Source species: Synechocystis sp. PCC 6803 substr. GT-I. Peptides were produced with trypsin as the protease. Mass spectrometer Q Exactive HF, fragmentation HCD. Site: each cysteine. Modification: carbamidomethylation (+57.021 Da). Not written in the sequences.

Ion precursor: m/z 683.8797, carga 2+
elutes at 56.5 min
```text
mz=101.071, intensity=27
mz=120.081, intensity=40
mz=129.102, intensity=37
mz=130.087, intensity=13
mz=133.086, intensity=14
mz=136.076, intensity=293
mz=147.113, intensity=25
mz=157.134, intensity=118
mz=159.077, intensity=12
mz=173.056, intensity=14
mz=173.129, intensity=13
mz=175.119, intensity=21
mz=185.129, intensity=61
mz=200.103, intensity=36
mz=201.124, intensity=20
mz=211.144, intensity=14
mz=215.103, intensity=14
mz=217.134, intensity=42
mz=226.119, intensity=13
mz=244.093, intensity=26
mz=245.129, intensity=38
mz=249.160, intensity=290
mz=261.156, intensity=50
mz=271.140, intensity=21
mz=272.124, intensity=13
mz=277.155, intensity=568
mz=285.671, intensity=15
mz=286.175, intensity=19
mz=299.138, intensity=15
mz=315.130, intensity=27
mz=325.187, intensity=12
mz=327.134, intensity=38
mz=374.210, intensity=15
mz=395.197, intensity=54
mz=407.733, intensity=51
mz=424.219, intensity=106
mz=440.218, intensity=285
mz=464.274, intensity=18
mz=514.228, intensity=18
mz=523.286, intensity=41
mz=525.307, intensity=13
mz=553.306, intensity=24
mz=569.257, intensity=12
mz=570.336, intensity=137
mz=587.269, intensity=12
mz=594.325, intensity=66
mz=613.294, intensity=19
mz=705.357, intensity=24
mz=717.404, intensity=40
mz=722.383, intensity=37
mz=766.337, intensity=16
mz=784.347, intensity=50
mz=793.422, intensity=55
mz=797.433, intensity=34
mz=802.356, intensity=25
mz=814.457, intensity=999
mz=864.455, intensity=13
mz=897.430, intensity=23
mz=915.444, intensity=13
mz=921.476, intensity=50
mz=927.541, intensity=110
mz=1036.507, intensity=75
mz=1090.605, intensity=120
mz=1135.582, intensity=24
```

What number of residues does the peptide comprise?
11 amino acid residues.

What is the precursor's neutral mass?
It is 1365.745 Da, since (m/z − 1.00728) × 2 gives that value.

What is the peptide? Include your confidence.
LYYLPFPVQAR
Probability: 99%
Other candidates: none

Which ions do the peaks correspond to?
175.119 y1+ +R, 374.210 y3+ +QA, 570.336 y5+ +PV, 285.671 y5++, 717.404 y6+ +F, 814.457 y7+ +P, 407.733 y7++, 927.541 y8+ +L, 464.274 y8++, 1090.605 y9+ +Y, 277.155 b2+ +LY, 440.218 b3+ +Y, 553.306 b4+ +L, 249.160 a2+, 525.307 a4+, 200.103 int(QA), 211.144 int(LP), 217.134 int(PF-CO), 245.129 int(PF), 299.138 int(YY-CO), 325.187 int(PVQ), 327.134 int(YY), 101.071 imm(Q), 120.081 imm(F), 136.076 imm(Y)

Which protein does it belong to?
Sll1830 protein (sll1830, P73120), residues 93 to 103.